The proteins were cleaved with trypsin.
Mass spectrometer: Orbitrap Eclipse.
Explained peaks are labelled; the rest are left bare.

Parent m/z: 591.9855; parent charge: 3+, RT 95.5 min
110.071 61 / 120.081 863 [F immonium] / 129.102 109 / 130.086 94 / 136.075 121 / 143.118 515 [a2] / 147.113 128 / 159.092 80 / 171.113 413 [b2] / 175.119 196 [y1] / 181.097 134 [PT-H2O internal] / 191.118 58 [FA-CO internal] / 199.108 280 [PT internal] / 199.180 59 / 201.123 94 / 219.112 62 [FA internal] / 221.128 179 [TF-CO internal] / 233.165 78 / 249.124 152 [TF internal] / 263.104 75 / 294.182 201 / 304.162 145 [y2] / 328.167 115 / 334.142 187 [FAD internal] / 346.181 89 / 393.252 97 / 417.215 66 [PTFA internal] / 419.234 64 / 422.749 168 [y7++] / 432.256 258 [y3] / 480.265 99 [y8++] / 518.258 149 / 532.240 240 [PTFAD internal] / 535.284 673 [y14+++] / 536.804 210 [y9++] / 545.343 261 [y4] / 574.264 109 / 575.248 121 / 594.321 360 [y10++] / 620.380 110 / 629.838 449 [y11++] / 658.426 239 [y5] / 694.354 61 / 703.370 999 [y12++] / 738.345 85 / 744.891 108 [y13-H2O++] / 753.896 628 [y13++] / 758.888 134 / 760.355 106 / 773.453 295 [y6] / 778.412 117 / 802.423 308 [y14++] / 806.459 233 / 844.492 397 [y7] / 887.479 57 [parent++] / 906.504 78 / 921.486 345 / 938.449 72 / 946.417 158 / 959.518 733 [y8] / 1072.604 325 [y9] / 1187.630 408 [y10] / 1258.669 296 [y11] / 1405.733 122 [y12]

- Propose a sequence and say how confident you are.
  1. GLPTFADLDADLLKER - very high, 99%